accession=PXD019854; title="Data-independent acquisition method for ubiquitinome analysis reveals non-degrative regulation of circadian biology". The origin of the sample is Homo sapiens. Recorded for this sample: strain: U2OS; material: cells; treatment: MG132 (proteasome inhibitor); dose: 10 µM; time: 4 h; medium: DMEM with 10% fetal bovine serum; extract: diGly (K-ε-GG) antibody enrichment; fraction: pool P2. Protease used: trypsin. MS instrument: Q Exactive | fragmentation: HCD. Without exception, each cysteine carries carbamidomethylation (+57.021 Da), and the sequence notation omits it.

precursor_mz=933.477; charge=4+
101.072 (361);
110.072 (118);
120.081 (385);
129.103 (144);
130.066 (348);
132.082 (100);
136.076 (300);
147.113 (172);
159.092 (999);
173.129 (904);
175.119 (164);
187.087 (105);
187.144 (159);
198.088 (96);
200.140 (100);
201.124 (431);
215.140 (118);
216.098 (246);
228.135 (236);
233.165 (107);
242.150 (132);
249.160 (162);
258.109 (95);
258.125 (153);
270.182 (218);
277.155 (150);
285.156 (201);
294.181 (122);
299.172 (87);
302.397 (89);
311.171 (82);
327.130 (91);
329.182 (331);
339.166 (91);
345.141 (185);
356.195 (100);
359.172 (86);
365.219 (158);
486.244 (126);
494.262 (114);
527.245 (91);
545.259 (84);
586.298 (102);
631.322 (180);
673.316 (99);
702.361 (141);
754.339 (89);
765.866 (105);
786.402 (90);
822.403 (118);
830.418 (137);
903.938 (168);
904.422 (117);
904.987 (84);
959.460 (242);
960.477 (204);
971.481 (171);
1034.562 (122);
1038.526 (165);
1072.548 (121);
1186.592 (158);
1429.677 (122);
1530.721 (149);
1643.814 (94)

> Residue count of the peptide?
Its length is 33 residues.

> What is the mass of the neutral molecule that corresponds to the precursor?
Evaluating 4 × (m/z − 1.00728) gives 3729.879 Da.

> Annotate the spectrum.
{"y1": 147.113, "y2": 294.181, "y3": 365.219, "y4": 494.262, "y5": 631.322, "y6": 702.361, "y7": 830.418, "y8": 959.460, "y9": 1072.548, "y10": 1186.592, "y12": 1429.677, "y13": 1530.721, "y13++": 765.866, "y14": 1643.814, "y14++": 822.403, "y15++": 903.938, "y16++": 960.477, "y18++": 1038.526, "b2": 201.124, "b3": 329.182, "b5": 545.259, "b6": 673.316, "b7": 786.402, "b9": 971.481, "y1-H2O": 129.103, "y2-NH3": 277.155, "b3-H2O": 311.171, "b5-H2O": 527.245, "a2": 173.129, "int(LT-CO)": 187.144, "int(QS-H2O)": 198.088, "int(IN-CO)": 200.140, "int(LT)": 215.140, "int(QS)": 216.098, "int(IN)": 228.135, "int(IQ)": 242.150, "int(EQ)": 258.109, "int(AW)": 258.125, "int(LGV)": 270.182, "int(NAV)": 285.156, "int(INA)": 299.172, "int(QSE-H2O)": 327.130, "int(QSE)": 345.141, "int(QIN)": 356.195, "int(AWT)": 359.172, "imm Q": 101.072, "imm H": 110.072, "imm F": 120.081, "imm Y": 136.076, "imm W": 159.092}

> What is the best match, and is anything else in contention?
SIQSEQINAVAWTNLGVLYLTNENIEQAHEAFK, 99%